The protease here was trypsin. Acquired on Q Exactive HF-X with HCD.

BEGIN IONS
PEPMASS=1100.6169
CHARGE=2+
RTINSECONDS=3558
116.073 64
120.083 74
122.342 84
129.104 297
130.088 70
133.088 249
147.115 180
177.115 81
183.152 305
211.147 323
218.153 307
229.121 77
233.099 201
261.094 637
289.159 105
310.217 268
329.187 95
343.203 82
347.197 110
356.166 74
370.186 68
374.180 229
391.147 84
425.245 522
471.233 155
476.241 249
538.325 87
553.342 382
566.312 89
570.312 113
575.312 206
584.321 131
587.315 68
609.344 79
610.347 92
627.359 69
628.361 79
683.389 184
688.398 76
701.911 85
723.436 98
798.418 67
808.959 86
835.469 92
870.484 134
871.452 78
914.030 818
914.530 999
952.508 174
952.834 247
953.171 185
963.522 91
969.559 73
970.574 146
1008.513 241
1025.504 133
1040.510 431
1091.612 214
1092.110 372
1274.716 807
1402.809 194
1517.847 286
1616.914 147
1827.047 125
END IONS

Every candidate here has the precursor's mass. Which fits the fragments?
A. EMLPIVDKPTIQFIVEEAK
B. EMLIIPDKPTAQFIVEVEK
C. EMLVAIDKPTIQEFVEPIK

A. Matched b and y ions per candidate: 23 for A, 6 for B and 6 for C.

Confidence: 0.99
Assignments:
- 147.115: y1+
- 218.153: y2+
- 347.197: y3+
- 476.241: y4+
- 575.312: y5+
- 688.398: y6+
- 835.469: y7+
- 963.522: y8+
- 1274.716: y11+
- 1402.809: y12+
- 701.911: y12++
- 1517.847: y13+
- 1616.914: y14+
- 808.959: y14++
- 1827.047: y16+
- 914.030: y16++
- 970.574: y17++
- 261.094: b2+
- 374.180: b3+
- 471.233: b4+
- 584.321: b5+
- 683.389: b6+
- 798.418: b7+
- 129.104: y1-H2O+
- 130.088: y1-NH3+
- 329.187: y3-H2O+
- 356.166: b3-H2O+
- 566.312: b5-H2O+
- 610.347: b11-H2O++
- 233.099: a2+
- 1091.612: precursor-H2O++
- 1092.110: precursor-NH3++
- 183.152: internal-LP-CO
- 211.147: internal-LP
- 229.121: internal-VE
- 310.217: internal-PIV
- 343.203: internal-VDK
- 425.245: internal-PIVD
- 553.342: internal-PIVDK
- 120.083: imm(F)
- 914.530: y16++ iso1